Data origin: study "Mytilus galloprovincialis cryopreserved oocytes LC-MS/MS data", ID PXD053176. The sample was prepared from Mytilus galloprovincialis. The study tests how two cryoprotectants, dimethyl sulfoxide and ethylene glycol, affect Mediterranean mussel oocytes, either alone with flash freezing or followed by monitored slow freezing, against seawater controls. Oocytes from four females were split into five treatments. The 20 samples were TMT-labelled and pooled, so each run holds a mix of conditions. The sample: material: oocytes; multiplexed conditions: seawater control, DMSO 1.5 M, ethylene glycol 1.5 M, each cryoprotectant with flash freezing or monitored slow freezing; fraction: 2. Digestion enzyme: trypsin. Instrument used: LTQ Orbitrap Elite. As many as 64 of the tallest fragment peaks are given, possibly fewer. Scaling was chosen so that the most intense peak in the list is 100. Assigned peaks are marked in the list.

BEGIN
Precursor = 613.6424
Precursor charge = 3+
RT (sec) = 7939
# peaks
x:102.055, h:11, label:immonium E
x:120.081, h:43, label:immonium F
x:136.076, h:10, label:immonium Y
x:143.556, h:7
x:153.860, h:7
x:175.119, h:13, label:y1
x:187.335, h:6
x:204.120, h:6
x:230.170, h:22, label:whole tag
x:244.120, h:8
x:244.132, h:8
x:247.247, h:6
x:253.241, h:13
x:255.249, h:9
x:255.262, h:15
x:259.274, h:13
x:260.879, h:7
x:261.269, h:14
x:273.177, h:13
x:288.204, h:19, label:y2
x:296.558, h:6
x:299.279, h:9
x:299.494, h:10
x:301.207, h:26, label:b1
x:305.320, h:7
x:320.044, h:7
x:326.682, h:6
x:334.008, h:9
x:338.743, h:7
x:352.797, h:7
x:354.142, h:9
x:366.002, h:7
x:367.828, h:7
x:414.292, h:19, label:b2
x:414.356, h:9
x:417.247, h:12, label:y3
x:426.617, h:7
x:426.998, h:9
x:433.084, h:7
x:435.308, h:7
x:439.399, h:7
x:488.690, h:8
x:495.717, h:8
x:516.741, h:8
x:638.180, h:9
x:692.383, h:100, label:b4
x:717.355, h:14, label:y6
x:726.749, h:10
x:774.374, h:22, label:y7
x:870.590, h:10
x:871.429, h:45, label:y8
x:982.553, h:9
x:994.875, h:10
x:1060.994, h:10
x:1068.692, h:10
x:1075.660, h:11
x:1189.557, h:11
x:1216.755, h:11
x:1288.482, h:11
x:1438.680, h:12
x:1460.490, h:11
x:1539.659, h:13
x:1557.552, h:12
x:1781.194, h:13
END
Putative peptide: (+229.16)-ALYDFEPGNADEIR 99%
PTMs: a TMT 6/10/11-plex tag on the N-terminus
Elemental formula: C79[13C]4H124N19[15N]O27
Theoretical neutral mass: 1837.9049 Da
Organism: Mytilus galloprovincialis
Residues the ladder does not order: Y3-D4, F5-E6, N9-D11